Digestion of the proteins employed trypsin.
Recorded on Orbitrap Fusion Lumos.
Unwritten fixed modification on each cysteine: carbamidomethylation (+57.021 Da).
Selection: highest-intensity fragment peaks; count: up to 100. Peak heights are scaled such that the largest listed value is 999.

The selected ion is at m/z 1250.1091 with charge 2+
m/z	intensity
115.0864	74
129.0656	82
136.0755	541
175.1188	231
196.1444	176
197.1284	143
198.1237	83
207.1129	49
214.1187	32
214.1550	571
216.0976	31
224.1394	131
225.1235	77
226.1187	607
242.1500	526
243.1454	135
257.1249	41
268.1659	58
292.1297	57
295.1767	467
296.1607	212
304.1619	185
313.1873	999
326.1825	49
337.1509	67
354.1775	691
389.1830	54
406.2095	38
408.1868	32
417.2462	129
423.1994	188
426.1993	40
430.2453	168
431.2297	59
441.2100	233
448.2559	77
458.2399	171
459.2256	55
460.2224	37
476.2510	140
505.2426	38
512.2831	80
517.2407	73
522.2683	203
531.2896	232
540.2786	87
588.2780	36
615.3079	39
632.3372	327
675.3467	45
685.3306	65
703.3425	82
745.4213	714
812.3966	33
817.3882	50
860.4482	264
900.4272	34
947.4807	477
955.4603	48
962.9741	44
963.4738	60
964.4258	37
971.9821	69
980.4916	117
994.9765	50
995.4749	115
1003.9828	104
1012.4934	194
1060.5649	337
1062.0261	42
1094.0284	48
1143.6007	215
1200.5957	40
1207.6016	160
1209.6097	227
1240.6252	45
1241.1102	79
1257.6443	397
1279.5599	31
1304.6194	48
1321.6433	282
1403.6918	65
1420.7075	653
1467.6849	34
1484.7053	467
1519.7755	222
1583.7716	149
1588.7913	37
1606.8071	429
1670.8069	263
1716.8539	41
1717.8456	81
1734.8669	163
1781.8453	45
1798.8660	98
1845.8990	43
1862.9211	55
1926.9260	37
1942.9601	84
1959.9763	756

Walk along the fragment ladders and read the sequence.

Neutral precursor mass: 2498.204 Da, from m/z 1250.1091 at charge 2+.

From a start of water plus a proton (19.018), the y ions read from the C-terminal end:
y1 175.1188: +156.1010 = R
y2 304.1619: +129.0431 = E
y3 417.2462: +113.0843 = L/I
y4 531.2896: +114.0434 = N
y5 632.3372: +101.0476 = T
y6 745.4213: +113.0841 = L/I
y7 860.4482: +115.0269 = D
y8 947.4807: +87.0325 = S
y9 1060.5649: +113.0842 = L/I
y10 1207.6016: +147.0367 = M(+15.99)
y11 1321.6433: +114.0417 = N
y12 1484.7053: +163.0620 = Y
y13 1583.7716: +99.0663 = V
y14 1670.8069: +87.0353 = S
y15 1798.8660: +128.0591 = Q
y16 1926.9260: +128.0600 = Q
MH+ minus the last y ion: 572.28 = a gap of unknown composition

b series, reading in from the N-terminus, initial value a proton (1.007):
b2 242.1500: +241.1427 = a gap, perhaps L/I + Q
b3 313.1873: +71.0373 = A
b4 476.2510: +163.0637 = Y

b 476.2510 plus y 1926.9260 differs from the neutral mass plus two protons by 97.04 = P

The steps fix [241.1427 Da]AYPQQSVYNM(+15.99)LSDLTNLER, where a mass stands for residues that they leave open. Each L may be isoleucine.

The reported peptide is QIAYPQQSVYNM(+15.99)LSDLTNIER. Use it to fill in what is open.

241.1427 Da is QI, whose residues add up to 241.143.
Peptide mass: 2498.211 Da (calculated).

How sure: secure, 99%
Ions assigned:
mz,ion
136.0755,imm Y
175.1188,y1+
198.1237,int. PQ-CO
214.1550,a2+
216.0976,int. QS
224.1394,b2-H2O+
225.1235,b2-NH3+
226.1187,int. PQ
242.1500,b2+
257.1249,int. QQ
295.1767,b3-H2O+
296.1607,b3-NH3+
304.1619,y2+
313.1873,b3+
354.1775,int. PQQ
389.1830,int. YPQ
417.2462,y3+
441.2100,int. PQQS
448.2559,a4+
458.2399,b4-H2O+
459.2256,b4-NH3+
460.2224,int. AYPQ
476.2510,b4+
517.2407,int. YPQQ
531.2896,y4+
540.2786,int. PQQSV
615.3079,y5-NH3+
632.3372,y5+
703.3425,int. PQQSVY
745.4213,y6+
812.3966,b7-NH3+
860.4482,y7+
947.4807,y8+
955.4603,y16-NH3++
980.4916,y17-CH4SO++
1003.9828,y17-NH3++
1012.4934,y17++
1060.5649,y9+
1062.0261,y18-CH4SO++
1094.0284,y18++
1143.6007,y10-CH4SO+
1207.6016,y10+
1241.1102,parent-H2O++
1257.6443,y11-CH4SO+
1304.6194,y11-NH3+
1321.6433,y11+
1420.7075,y12-CH4SO+
1467.6849,y12-NH3+
1484.7053,y12+
1519.7755,y13-CH4SO+
1583.7716,y13+
1606.8071,y14-CH4SO+
1670.8069,y14+
1734.8669,y15-CH4SO+
1781.8453,y15-NH3+
1798.8660,y15+
1862.9211,y16-CH4SO+
1926.9260,y16+
1959.9763,y17-CH4SO+